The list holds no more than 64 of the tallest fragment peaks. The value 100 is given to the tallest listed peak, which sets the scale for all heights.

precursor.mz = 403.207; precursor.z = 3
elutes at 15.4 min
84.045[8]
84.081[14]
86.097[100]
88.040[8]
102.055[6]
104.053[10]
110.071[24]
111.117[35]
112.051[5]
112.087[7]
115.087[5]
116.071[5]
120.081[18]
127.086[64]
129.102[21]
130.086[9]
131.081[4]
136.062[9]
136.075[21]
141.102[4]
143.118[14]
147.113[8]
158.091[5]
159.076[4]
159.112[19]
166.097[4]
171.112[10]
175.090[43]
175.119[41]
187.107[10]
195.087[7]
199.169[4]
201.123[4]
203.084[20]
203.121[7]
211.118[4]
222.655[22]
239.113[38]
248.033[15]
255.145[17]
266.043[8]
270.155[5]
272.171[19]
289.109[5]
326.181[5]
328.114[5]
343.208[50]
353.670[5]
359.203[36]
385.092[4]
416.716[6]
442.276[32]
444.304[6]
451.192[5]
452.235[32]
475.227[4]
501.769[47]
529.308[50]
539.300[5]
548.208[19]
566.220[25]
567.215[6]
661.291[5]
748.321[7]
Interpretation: HTPDDLSVAPR, probability 99%
Modifications: none | Elemental formula: C51H82N16O18 | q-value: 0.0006 | From protein: Metal-dependent hydrolase (CCNA_01406, A0A0H3C6G1) | Protein positions: 9-19 | Organism: Caulobacter vibrioides | Observed mass: 1206.599 Da
Fragment annotation: y1+ (175.119), y2+ (272.171), y3+ (343.208), y4+ (442.276), y5+ (529.308), b2+ (239.113), b4+ (451.192), b5+ (566.220), y1-NH3+ (158.091), y2-NH3+ (255.145), y3-NH3+ (326.181), b5-H2O+ (548.208), b6-H2O+ (661.291), b7-H2O+ (748.321), a2+ (211.118), internal VA-CO (143.118), internal SV-CO (159.112), internal VA (171.112), internal SV (187.107), internal LS (201.123), internal PDD (328.114), imm(L/I) (86.097), imm(D) (88.040), imm(H) (110.071), imm(R-NH3) (112.087)

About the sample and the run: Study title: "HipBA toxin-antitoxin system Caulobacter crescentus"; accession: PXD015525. Species sampled: Caulobacter vibrioides NA1000. Sample details: strain: NA1000; material: cells; genotype: wild type; time: exponential phase; medium: PYE; extract: SCX fraction, IMAC phosphopeptide enrichment. Cleavage enzyme: trypsin. How were the spectra acquired? On Q Exactive, using HCD.